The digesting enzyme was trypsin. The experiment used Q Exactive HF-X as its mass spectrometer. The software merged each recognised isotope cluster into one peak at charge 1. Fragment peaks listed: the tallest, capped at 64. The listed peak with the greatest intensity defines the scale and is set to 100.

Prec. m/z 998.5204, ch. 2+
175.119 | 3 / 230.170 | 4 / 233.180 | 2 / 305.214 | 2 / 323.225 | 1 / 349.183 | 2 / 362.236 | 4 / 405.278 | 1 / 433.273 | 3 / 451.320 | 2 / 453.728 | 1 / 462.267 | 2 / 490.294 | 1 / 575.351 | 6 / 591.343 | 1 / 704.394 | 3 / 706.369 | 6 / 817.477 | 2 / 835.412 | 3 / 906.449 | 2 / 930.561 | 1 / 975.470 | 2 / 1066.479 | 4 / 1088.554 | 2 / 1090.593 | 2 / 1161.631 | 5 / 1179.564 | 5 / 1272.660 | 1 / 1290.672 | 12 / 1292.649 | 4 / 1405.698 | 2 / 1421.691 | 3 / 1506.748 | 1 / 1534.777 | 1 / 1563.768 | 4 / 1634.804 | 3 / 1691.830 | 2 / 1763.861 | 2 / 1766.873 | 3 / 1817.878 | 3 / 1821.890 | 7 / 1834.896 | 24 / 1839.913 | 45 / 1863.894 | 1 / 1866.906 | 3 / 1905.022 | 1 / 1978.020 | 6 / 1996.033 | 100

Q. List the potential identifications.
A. [+304.2071]-GAGTDEAC[+57.0215]LIEILSSR
Posterior probability: 99%

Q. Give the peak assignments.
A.
1996.033,p
1290.672,y11
706.369,b5
575.351,y5
1161.631,y10
1179.564,b9
1066.479,b8
1292.649,b10
362.236,b1
1563.768,y14
175.119,y1
1421.691,b11
704.394,y6
1634.804,y15
433.273,b2
835.412,b6
305.214,intact tag
906.449,b7
462.267,y4
349.183,y3
1090.593,y9
1405.698,y12
817.477,y7
930.561,y8
1534.777,b12
1272.660,y11-H2O
591.343,b4
490.294,b3
405.278,a2
1506.748,y13

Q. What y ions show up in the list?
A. y1, y3, y4, y5, y6, y7, y8, y9, y10, y11, y12, y13, y14 and y15.

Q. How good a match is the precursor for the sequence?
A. Against the calculated m/z of 998.5206, the error is -0.2 ppm.

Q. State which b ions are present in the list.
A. b1, b2, b3, b4, b5, b6, b7, b8, b9, b10, b11 and b12.